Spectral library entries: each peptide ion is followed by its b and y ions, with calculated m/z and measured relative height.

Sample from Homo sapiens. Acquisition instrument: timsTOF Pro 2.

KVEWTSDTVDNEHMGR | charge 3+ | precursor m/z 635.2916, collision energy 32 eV
232.140; 52% "y2"
250.624; 100% "y4++"
357.213; 13% "b3"
363.181; 85% "y3"
372.166; 79% "y6++"
429.680; 38% "y7++"
500.240; 42% "y4"
529.738; 9% "y9++"
543.293; 43% "b4"
587.251; 31% "y10++"
629.282; 51% "y5"
630.767; 21% "y11++"
644.340; 21% "b5"
681.291; 53% "y12++"
743.325; 37% "y6"
774.331; 65% "y13++"
838.852; 86% "y14++"
846.399; 9% "b7"
858.352; 42% "y7"
947.447; 12% "b8"
957.421; 10% "y8"
1058.468; 26% "y9"
1161.542; 24% "b10"
1173.495; 9% "y10"
1260.527; 9% "y11"
1361.575; 54% "y12"
1404.628; 57% "b12"

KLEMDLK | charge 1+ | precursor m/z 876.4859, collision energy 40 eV
371.229; 77% "b3"
502.269; 63% "b4"
506.264; 39% "y4"
617.296; 100% "b5"
635.307; 21% "y5"
730.380; 86% "b6"
748.391; 89% "y6"

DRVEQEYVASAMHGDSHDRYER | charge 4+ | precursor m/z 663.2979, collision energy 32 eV
371.204; 54% "b3"
460.709; 12% "b7++"
481.726; 60% "y7++"
500.246; 30% "b4"
567.750; 31% "y9++"
628.305; 100% "b5"
636.279; 56% "y10++"
757.348; 49% "b6"
780.834; 81% "y13++"
816.353; 31% "y14++"
920.411; 12% "b7"
1019.479; 70% "b8"

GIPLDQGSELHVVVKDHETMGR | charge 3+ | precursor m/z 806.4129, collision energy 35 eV
268.166; 10% "b3"
381.250; 37% "b4"
423.182; 50% "y7++"
464.229; 40% "y4"
487.230; 100% "y8++"
496.277; 21% "b5"
536.764; 48% "y9++"
593.271; 23% "y5"
624.335; 22% "b6"
704.362; 20% "y12++"
730.330; 55% "y6"
760.904; 9% "y13++"
845.357; 49% "y7"
868.941; 60% "y15++"
897.431; 79% "b9"
897.452; 24% "y16++"
961.481; 11% "y17++"
973.452; 11% "y8"
1018.995; 37% "y18++"
1072.520; 51% "y9"
1075.537; 84% "y19++"
1124.063; 28% "y20++"
1520.800; 45% "y13"

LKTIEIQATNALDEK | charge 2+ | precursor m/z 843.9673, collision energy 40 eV
276.155; 100% "y2"
343.234; 17% "b3"
790.394; 83% "y7"
989.490; 17% "y9"
998.588; 35% "b9"
1102.574; 17% "y10"
1183.668; 100% "b11"
1344.701; 15% "y12"
1445.748; 65% "y13"

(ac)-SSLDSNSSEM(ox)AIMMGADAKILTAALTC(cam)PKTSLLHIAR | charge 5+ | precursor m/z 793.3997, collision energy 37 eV
698.890; 87% "y12++"
755.432; 100% "y13++"
790.951; 75% "y14++"
826.469; 75% "y15++"
1227.563; 57% "b24++"
1396.773; 25% "y12"
1509.857; 40% "y13"

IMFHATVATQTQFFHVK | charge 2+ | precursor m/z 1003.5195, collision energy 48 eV
245.132; 18% "b2"
383.240; 69% "y3"
529.259; 48% "b4"
530.309; 40% "y4"
600.296; 32% "b5"
677.377; 84% "y5"
701.344; 40% "b6"
800.412; 53% "b7"
805.436; 40% "y6"
906.483; 16% "y7"
1034.542; 35% "y8"
1135.589; 16% "y9"
1206.627; 34% "y10"
1305.695; 21% "y11"
1406.743; 76% "y12"
1476.730; 16% "b13"
1477.780; 100% "y13"
1623.799; 16% "b14"

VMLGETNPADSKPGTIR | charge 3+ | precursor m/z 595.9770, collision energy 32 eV
231.116; 9% "b2"
272.166; 11% "y5++"
288.203; 6% "y2"
336.214; 10% "y6++"
344.200; 6% "b3"
379.730; 11% "y7++"
389.251; 6% "y3"
401.222; 6% "b4"
437.243; 15% "y8++"
446.272; 8% "y4"
472.762; 17% "y9++"
521.288; 75% "y10++"
530.264; 5% "b5"
543.325; 100% "y5"
578.309; 21% "y11++"
622.303; 2% "b12++"
628.833; 41% "y12++"
631.312; 15% "b6"
671.420; 15% "y6"
693.355; 10% "y13++"
699.340; 25% "b14++"
721.865; 35% "y14++"
745.355; 5% "b7"
758.452; 30% "y7"
778.407; 18% "y15++"
843.928; 6% "y16++"
873.479; 35% "y8"
913.445; 7% "b9"
944.516; 13% "y9"
1028.472; 6% "b10"
1041.569; 51% "y10"
1155.612; 8% "y11"
1256.659; 9% "y12"

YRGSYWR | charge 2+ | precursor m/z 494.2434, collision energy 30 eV
320.172; 65% "b2"
464.225; 95% "b4"
524.262; 60% "y3"
611.294; 41% "y4"
627.289; 12% "b5"
668.315; 100% "y5"
813.368; 50% "b6"

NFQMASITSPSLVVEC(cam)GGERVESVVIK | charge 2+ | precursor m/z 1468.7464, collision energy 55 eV
260.197; 67% "y2"
390.177; 100% "b3"
1332.694; 67% "y12"
1461.737; 62% "y13"
1475.756; 21% "b14"

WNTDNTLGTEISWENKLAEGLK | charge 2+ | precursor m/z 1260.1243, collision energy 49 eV
446.261; 100% "y4"
517.298; 65% "y5"
1245.575; 27% "b11"
1274.674; 32% "y11"
1617.848; 54% "y14"
1674.870; 62% "y15"